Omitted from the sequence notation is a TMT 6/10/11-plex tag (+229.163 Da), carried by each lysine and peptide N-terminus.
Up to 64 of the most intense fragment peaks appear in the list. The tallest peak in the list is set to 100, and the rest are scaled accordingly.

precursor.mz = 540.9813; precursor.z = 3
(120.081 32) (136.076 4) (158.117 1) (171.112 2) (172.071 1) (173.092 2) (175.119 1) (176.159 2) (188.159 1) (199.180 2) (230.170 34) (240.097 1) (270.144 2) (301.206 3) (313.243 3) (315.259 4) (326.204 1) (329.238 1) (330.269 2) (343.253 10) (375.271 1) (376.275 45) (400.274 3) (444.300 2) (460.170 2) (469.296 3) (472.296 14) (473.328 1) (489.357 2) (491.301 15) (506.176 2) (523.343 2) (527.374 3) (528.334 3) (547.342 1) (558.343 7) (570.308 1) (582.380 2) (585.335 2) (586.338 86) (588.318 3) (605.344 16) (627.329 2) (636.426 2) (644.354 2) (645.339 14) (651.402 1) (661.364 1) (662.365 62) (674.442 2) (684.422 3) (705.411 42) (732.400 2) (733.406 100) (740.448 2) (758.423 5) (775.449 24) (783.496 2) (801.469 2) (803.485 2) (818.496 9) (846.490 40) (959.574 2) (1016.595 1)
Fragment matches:
y1 376.28
y2 491.30
y3 605.34
y4 662.37
y5 775.45
b1 343.25
b2 472.30
b3 586.34
b4 733.41
b5 846.49
b6 959.57
b7 1016.60
y3-NH3 588.32
y4-H2O 644.35
y4-NH3 645.34
y5-NH3 758.42
a1 315.26
a2 444.30
a3 558.34
a4 705.41
a5 818.50
internal IG 171.11
internal GN 172.07
imm F 120.08
whole tag 230.17
Shortlist:
  IENFLIGNDK | 99%
Formula: C68[13C]8H123N15[15N]2O21
Intensity explained: 88%
Bonds covered: 9 of 9
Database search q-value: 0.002
Measured neutral mass: 1619.922 Da
Order not shown by the fragments: none

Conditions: organism=Drosophila melanogaster. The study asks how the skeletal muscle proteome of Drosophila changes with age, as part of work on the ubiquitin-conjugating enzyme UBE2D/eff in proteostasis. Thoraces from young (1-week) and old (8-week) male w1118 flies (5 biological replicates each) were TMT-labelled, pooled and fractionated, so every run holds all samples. Recorded for this sample: run type: fraction series; strain: w1118; material: thorax (skeletal muscle), male; mixed conditions: age 1 week and 8 weeks; fraction: 3. Proteins were subjected to digestion with trypsin. How were the spectra acquired? On Orbitrap Fusion, using HCD.